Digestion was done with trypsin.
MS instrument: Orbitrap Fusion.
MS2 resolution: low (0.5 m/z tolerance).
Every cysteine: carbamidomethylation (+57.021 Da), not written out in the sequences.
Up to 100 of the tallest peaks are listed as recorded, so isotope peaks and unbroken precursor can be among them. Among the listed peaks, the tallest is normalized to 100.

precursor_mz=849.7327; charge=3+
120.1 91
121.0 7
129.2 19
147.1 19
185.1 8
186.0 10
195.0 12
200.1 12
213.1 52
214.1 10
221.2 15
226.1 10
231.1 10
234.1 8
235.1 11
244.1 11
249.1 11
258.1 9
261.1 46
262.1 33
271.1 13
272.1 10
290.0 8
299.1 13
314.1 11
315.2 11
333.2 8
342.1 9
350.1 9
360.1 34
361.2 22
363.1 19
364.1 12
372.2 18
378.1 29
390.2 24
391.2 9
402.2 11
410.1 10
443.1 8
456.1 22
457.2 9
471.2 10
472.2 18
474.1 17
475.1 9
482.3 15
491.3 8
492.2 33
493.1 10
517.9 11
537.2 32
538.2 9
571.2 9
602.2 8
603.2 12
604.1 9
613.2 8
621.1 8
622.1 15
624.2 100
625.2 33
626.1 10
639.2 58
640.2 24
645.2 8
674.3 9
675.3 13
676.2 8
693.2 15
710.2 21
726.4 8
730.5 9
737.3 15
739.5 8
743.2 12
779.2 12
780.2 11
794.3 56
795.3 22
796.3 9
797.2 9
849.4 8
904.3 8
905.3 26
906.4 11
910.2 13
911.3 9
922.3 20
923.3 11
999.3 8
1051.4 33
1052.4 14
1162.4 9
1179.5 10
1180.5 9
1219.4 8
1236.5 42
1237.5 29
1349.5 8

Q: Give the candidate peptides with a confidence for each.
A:
- (ac)-STFNFASMAAQLGQEQGISFENK, 0.99

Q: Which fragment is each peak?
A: [(120.1, "Imm-F"), (147.1, "y1"), (231.1, "b2"), (261.1, "y2"), (350.1, "a3"), (360.1, "b3-H2O"), (378.1, "b3"), (390.2, "y3"), (474.1, "b4-H2O"), (492.2, "b4"), (493.1, "b4 M+1"), (537.2, "y4"), (538.2, "y4 M+1"), (621.1, "b5-H2O"), (622.1, "b5-NH3"), (624.2, "y5"), (625.2, "y5 M+1"), (639.2, "b5"), (640.2, "b5 M+1"), (675.3, "y12++"), (693.2, "b6-NH3"), (710.2, "b6"), (737.3, "y6"), (739.5, "y13++"), (794.3, "y7"), (795.3, "y7 M+1"), (905.3, "y8-NH3"), (906.4, "y8-NH3 M+1"), (922.3, "y8"), (923.3, "y8 M+1"), (999.3, "b9"), (1051.4, "y9"), (1052.4, "y9 M+1"), (1162.4, "y10-NH3"), (1179.5, "y10"), (1180.5, "y10 M+1"), (1219.4, "y11-NH3"), (1236.5, "y11"), (1237.5, "y11 M+1"), (1349.5, "y12")]

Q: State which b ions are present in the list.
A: b2, b3, b4, b5, b6 and b9.